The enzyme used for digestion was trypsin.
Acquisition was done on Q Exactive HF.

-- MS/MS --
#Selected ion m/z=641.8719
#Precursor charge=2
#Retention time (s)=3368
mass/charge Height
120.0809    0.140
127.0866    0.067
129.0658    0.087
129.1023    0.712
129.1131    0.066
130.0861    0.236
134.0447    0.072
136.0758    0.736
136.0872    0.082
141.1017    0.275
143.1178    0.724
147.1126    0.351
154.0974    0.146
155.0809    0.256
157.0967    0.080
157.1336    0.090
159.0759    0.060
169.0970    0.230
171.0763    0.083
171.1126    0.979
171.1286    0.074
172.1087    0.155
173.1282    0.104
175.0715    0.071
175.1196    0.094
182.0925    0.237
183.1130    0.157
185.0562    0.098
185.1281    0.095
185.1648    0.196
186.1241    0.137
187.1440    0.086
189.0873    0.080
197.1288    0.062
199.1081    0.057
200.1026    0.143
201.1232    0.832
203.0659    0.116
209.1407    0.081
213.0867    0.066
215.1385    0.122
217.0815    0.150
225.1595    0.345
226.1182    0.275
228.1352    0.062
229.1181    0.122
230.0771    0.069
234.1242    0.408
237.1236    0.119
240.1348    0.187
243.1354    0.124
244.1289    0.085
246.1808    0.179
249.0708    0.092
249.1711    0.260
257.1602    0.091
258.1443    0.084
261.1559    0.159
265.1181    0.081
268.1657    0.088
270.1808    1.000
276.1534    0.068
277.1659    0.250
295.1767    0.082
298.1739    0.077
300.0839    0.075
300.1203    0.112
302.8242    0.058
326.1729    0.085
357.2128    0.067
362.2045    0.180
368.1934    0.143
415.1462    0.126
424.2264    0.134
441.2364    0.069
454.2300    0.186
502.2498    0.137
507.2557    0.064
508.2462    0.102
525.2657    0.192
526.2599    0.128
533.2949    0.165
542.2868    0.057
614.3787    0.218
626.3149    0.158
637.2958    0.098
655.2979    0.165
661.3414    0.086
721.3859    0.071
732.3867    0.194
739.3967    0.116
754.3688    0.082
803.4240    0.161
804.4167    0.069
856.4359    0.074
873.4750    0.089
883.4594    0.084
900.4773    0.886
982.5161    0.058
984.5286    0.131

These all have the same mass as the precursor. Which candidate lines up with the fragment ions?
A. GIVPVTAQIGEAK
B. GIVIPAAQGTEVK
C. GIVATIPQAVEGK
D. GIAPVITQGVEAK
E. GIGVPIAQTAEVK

It's B: GIVIPAAQGTEVK. Matched b and y fragment ions: 3 for A, 8 for B, 3 for C, 3 for D and 4 for E.

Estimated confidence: 99%
Peak annotations: y1-H2O 129.1023; y1-NH3 130.0861; a2 143.1178; y1 147.1126; b2 171.1126; internal PAA 240.1348; y2 246.1808; b3 270.1808; y3-H2O 357.2128; internal PAAQ 368.1934; internal PAAQGT 526.2599; y5 533.2949; y7 732.3867; y8 803.4240; y9 900.4773